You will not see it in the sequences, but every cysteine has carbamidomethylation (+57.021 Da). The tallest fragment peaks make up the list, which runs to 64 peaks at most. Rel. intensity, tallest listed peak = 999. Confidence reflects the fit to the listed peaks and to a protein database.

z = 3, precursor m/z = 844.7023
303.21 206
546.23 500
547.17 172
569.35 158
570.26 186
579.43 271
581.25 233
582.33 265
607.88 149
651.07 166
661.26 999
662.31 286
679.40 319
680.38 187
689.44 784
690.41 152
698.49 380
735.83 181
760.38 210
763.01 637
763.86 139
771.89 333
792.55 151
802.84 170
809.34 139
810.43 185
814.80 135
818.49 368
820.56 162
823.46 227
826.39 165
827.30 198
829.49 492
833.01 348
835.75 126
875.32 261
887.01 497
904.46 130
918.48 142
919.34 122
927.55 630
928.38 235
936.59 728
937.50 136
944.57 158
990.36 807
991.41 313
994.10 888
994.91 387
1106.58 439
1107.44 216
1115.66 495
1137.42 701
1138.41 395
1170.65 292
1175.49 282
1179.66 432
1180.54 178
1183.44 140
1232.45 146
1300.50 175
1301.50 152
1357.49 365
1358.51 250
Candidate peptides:
1. GHGMTGTFDGTLGYFDDVDGWQR [near certain]
Error: +1.5 ppm; Share of listed intensity explained: 73%; Bonds covered: 12 of 22; Measured neutral mass: 2531.085 Da; Residues whose order the peaks leave open: G1-D9, G10-T11, G20-W21
Peaks accounted for:
  303.21 y2
  546.23 y4
  661.26 y5
  760.38 y6
  875.32 y7
  990.36 y8
  1137.42 y9
  569.35 y9^2
  1300.50 y10
  1357.49 y11
  679.40 y11^2
  735.83 y12^2
  814.80 y14^2
  904.46 b9
  1175.49 b12
  1232.45 b13
  698.49 b14^2
  771.89 b15^2
  829.49 b16^2
  887.01 b17^2
  936.59 b18^2
  994.10 b19^2
  1115.66 b21^2
  1179.66 b22^2
  579.43 b12-18^2
  607.88 b13-18^2
  689.44 b14-18^2
  763.01 b15-18^2
  927.55 b18-18^2
  1106.58 b21-18^2
  1170.65 b22-18^2
  547.17 y4 M+1
  662.31 y5 M+1
  991.41 y8 M+1
  1138.41 y9 M+1
  1301.50 y10 M+1
  1358.51 y11 M+1

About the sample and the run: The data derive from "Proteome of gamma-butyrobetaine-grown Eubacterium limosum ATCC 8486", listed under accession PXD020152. Sample source (organism): Eubacterium limosum. Experimental condition: strain: ATCC 8486; genome: CP019962.1; material: cells; treatment: gamma-butyrobetaine as growth substrate; dose: 50 mM; medium: defined anaerobic low salt medium. Enzymatic digestion was performed using trypsin. Instrument: Orbitrap Fusion. Fragment m/z values are accurate only to about 0.5.